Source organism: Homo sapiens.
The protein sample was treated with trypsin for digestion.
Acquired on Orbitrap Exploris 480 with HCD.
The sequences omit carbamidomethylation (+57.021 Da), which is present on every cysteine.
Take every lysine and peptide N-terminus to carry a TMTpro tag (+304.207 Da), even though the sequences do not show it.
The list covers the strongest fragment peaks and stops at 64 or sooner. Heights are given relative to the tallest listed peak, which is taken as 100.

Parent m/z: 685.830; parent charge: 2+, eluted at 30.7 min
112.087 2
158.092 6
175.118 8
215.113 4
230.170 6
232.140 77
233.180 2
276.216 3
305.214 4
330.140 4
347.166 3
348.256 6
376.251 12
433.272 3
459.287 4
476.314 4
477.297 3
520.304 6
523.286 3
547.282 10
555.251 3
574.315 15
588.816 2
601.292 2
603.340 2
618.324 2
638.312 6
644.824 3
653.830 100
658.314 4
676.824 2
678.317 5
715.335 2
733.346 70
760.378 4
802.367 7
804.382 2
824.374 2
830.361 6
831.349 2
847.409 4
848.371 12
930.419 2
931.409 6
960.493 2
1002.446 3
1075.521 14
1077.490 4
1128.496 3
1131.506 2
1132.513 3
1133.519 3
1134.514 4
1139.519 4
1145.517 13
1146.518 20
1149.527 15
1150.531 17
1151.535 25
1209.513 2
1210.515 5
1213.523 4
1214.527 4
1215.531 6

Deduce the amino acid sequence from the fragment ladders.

Given a precursor m/z of 685.830 and a charge of 2+, the neutral mass equals 1369.645 Da.

Reading from the C-terminal end, the y series starts at water plus a proton (19.018):
y1 175.118: +156.100 = R
y2 232.140: +57.022 = G
y3 347.166: +115.026 = D
y5 547.282: +200.116 = a gap that may be L/I + S, or T + V (this step gives no order)
y? 733.346: +186.064 = a gap that may be W, or A + D, or E + G (this step gives no order)
y? 848.371: +115.025 = maybe D
Spacing between the final y ion and MH+: 522.28 = a gap that may be A + M(+15.99), or M + S, after taking off the terminal +304.21 (this step gives no order)

The b-ion series, read from the N-terminus, with a start of 1.007 (one proton):
b1 376.251: +375.244 = A with the terminal +304.21
b2 523.286: +147.035 = M(+15.99)
b3 638.312: +115.026 = maybe D
b? 824.374: +186.062 = a gap that may be W, or A + D, or E + G (this step gives no order)
b? 1139.519: +315.145 = a gap, left open
Interval from the last b ion to the full peptide (MH+ less H2O): 213.12 = a gap that may be G + R, or N + V (this step gives no order)

Partial sequence: AM[Oxidation]{115.026}{186.062}{200.116}DGR.

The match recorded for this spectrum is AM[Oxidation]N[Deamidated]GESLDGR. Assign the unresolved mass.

115.026 = N[Deamidated] (calculated 115.027)
186.062 = GE (calculated 186.064)
200.116 = SL (calculated 200.116)
Calculated mass 1369.647 Da; observed 1369.645 Da.

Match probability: 99%
Peak assignments:
  653.830 precursor-CH4SO(2+)
  232.140 y2
  733.346 y7
  574.315 b3-CH4SO
  1075.521 b8-CH4SO
  376.251 b1
  848.371 y8
  547.282 y5
  175.118 y1
  158.092 y1-NH3
  931.409 y9-CH4SO
  830.361 y8-H2O
  348.256 a1
  638.312 b3
  305.214 cleaved tag
  658.314 y6-H2O
  215.113 y2-NH3
  1139.519 b8
  760.378 b5-CH4SO
  847.409 b6-CH4SO
  459.287 b2-CH4SO
  330.140 y3-NH3
  523.286 b2
  347.166 y3
  824.374 b5
  715.335 y7-H2O
  831.349 y8-NH3
  960.493 b7-CH4SO
  112.087 imm R-NH3
  676.824 precursor-H2O(2+)